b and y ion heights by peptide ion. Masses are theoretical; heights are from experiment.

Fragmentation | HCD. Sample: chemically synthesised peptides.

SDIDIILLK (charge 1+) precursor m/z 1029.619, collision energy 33
1) 147.113 = 100 = y1
2) 203.066 = 60 = b2
3) 260.197 = 110 = y2
4) 316.150 = 130 = b3
5) 373.281 = 300 = y3
6) 431.177 = 909 = b4
7) 486.365 = 230 = y4
8) 544.261 = 999 = b5
9) 599.449 = 90 = y5
10) 657.345 = 609 = b6
11) 714.476 = 40 = y6
12) 770.429 = 250 = b7
13) 827.560 = 60 = y7
14) 883.513 = 20 = b8

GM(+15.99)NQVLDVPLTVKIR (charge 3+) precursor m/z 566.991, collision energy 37
1) 175.119 = 90 = y1
2) 205.064 = 170 = b2
3) 288.203 = 50 = y2
4) 308.711 = 50 = y5(2+)
5) 319.107 = 60 = b3
6) 365.253 = 50 = y6(2+)
7) 413.779 = 559 = y7(2+)
8) 416.298 = 130 = y3
9) 447.166 = 40 = b4
10) 463.313 = 80 = y8(2+)
11) 515.366 = 120 = y4
12) 520.827 = 20 = y9(2+)
13) 546.234 = 40 = b5
14) 577.369 = 40 = y10(2+)
15) 616.414 = 430 = y5
16) 626.903 = 20 = y11(2+)
17) 729.498 = 210 = y6
18) 774.345 = 20 = b7
19) 826.551 = 999 = y7
20) 925.619 = 130 = y8
21) 1040.646 = 180 = y9
22) 1153.730 = 120 = y10
23) 1252.799 = 40 = y11

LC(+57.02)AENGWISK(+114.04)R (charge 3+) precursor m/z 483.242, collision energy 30
1) 175.119 = 100 = y1
2) 252.648 = 20 = y3(2+)
3) 274.122 = 140 = b2
4) 309.190 = 60 = y4(2+)
5) 345.159 = 40 = b3
6) 417.257 = 70 = y2
7) 474.202 = 50 = b4
8) 504.289 = 999 = y3
9) 552.283 = 10 = y8(2+)
10) 587.802 = 10 = y9(2+)
11) 588.245 = 20 = b5
12) 617.373 = 829 = y4
13) 645.266 = 120 = b6
14) 667.817 = 30 = y10(2+)
15) 831.345 = 40 = b7
16) 860.474 = 70 = y6
17) 974.517 = 50 = y7
18) 1103.559 = 20 = y8

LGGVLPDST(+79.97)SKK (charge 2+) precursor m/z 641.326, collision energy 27
1) 147.113 = 30 = y1
2) 171.113 = 40 = b2
3) 228.134 = 120 = b3
4) 275.208 = 10 = y2
5) 327.203 = 519 = b4
6) 362.240 = 40 = y3
7) 421.686 = 50 = y7(2+)
8) 440.287 = 200 = b5
9) 478.228 = 60 = y8(2+)
10) 527.763 = 10 = y9(2+)
11) 556.273 = 90 = y10(2+)
12) 568.273 = 20 = b11(2+)
13) 584.784 = 110 = y11(2+)
14) 630.286 = 40 = y5
15) 842.366 = 999 = y7
16) 955.450 = 380 = y8
17) 1054.518 = 20 = y9
18) 1111.539 = 40 = y10
19) 1135.539 = 30 = b11
20) 1168.561 = 40 = y11

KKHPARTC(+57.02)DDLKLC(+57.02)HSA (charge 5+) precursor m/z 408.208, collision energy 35
1) 129.102 = 999 = b2(2+)
2) 177.087 = 240 = y2
3) 197.632 = 20 = b3(2+)
4) 257.197 = 70 = b2
5) 294.134 = 20 = y5(2+)
6) 314.146 = 170 = y3
7) 327.180 = 10 = b8(3+)
8) 358.181 = 90 = y6(2+)
9) 365.522 = 10 = b9(3+)
10) 394.256 = 50 = b3
11) 403.865 = 50 = b10(3+)
12) 414.723 = 160 = y7(2+)
13) 472.237 = 30 = y8(2+)
14) 474.177 = 130 = y4
15) 492.562 = 10 = y12(3+)
16) 516.242 = 70 = y13(3+)
17) 529.750 = 20 = y9(2+)
18) 547.780 = 10 = b9(2+)
19) 548.592 = 90 = y14(3+)
20) 587.261 = 160 = y5
21) 594.279 = 10 = y15(3+)
22) 605.293 = 70 = b10(2+)
23) 661.835 = 10 = b11(2+)
24) 715.356 = 50 = y6